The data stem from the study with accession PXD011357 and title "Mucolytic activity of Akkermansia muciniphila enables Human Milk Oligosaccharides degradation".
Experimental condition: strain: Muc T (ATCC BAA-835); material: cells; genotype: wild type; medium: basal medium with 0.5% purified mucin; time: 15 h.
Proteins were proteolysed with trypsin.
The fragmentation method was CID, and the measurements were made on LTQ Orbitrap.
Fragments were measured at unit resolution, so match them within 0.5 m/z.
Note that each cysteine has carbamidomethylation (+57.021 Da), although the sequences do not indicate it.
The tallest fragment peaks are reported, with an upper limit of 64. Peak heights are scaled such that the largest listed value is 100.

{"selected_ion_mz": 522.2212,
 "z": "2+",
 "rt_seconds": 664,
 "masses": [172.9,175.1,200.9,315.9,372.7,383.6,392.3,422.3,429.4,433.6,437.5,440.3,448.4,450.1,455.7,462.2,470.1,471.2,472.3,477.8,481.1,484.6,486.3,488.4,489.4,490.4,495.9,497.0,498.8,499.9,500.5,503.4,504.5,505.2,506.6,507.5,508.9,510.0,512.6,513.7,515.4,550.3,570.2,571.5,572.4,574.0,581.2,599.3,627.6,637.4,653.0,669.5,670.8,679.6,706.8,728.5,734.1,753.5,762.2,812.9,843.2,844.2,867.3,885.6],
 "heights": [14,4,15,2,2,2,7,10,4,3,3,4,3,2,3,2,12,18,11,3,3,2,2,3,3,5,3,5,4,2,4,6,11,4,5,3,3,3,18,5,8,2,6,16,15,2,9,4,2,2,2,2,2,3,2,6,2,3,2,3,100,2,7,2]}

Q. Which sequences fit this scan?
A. TVDEECYK
How sure: 0.99
Could also be: none

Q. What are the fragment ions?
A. 843.2 -> y6; 200.9 -> b2; 172.9 -> a2; 470.1 -> y3; 422.3 -> y6(2+); 581.2 -> y4-H2O; 599.3 -> y4; 574.0 -> b5; 734.1 -> b6; 844.2 -> y6 iso1